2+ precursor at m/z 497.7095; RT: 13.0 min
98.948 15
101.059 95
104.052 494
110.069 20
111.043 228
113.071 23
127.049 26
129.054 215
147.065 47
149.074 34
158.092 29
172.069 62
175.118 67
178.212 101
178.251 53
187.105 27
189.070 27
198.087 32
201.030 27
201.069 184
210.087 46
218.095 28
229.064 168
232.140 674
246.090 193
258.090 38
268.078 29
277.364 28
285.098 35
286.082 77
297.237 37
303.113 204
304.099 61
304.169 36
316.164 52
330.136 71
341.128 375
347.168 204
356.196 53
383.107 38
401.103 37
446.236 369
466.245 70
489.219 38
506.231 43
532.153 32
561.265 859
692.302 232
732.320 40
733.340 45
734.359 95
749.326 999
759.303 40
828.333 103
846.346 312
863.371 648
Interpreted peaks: 749.326 is y7 | 561.265 is y5 | 232.140 is y2 | 863.371 is y8 | 104.052 is imm. M | 446.236 is y4 | 846.346 is y8-NH3 | 692.302 is y6 | 303.113 is b3 | 347.168 is y3 | 246.090 is b2 | 229.064 is b2-NH3 | 286.082 is b3-NH3 | 330.136 is y3-NH3 | 175.118 is y1 | 304.099 is internal GMD | 285.098 is b3-H2O | 532.153 is b5-NH3 | 158.092 is y1-NH3 | 218.095 is a2 | 189.070 is internal GM
Potential peptides:
1. MNGMDVDGR - very high, 99%
Modified residues: none
Chemical formula: C37H63N13O15S2
Calculated mass: 993.4008 Da
Share of listed intensity explained: 70%
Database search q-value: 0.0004
Source protein: Uncharacterized protein (I4F81_000433, A0ACC3BIP5)
Residues whose order the peaks leave open: none

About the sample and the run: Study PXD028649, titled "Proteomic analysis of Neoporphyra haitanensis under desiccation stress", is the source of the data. Taxonomy: Pyropia haitanensis. Sample details: material: thalli; treatment: hydrated (control). Digestion protease: trypsin. MS/MS on Orbitrap Fusion Lumos, fragmentation by HCD.